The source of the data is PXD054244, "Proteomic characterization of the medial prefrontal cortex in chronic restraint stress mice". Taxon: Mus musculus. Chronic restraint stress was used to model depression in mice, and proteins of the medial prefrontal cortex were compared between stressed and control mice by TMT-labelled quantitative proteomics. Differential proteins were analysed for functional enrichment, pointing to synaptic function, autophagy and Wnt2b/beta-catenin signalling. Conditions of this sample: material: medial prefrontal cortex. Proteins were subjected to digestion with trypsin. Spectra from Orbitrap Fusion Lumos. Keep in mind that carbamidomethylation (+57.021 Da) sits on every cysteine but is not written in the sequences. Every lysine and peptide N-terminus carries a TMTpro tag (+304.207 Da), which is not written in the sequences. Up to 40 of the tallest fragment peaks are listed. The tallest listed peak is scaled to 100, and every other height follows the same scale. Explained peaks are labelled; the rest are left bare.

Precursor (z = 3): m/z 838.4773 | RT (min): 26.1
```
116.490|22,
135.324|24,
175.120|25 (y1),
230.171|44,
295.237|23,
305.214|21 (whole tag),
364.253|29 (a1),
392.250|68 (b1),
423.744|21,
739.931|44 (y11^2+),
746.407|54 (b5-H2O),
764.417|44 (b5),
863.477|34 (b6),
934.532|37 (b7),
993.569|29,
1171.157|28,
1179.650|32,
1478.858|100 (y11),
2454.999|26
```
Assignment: SPTSSVATPSSTISTPTKR
Match probability: 0.90
Alternatives: none found
Mods: only the fixed ones | Theoretical neutral mass: 2512.3994 Da | Precursor error: +4.3 ppm | Matched intensity: 65% | Backbone bonds with an ion: 6 of 18 | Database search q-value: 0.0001 | Protein: Connector enhancer of kinase suppressor of ras 2 (Cnksr2, Q80YA9) | Protein positions: 325-343 | Neutral mass: 2512.410 Da